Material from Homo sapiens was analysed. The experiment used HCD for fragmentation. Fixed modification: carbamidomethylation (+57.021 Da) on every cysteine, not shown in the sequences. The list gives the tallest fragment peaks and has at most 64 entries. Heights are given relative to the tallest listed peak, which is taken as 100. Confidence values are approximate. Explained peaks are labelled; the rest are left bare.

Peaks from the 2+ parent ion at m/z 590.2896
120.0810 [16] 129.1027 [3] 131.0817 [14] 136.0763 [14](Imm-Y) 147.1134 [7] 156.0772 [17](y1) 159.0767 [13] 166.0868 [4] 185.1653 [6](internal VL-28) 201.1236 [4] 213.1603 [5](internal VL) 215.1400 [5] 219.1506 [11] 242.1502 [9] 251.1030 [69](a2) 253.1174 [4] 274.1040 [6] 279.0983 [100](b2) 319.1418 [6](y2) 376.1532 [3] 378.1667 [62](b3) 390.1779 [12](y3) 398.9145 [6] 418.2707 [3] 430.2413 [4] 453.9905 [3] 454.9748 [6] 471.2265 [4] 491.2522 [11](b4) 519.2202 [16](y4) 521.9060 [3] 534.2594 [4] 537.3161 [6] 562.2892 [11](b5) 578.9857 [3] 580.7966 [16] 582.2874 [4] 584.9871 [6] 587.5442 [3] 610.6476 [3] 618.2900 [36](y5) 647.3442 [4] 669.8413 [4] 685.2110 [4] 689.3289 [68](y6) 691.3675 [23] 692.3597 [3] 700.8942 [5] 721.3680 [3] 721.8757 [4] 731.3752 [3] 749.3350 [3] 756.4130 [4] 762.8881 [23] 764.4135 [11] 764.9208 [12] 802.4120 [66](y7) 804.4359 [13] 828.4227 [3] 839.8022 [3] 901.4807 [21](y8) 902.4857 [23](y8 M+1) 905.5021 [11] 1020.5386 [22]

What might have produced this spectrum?
DYVLAVEAYH (confidence 99%)

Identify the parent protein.
Trafficking protein particle complex subunit 12 (TRAPPC12, Q8WVT3), residues 560 to 569.

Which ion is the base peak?
Identity of m/z 279.0983: b2 - the first 2 residues (DY), charge 1+.

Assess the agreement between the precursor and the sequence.
That is an error of +3.3 ppm, since the calculated m/z is 590.2877.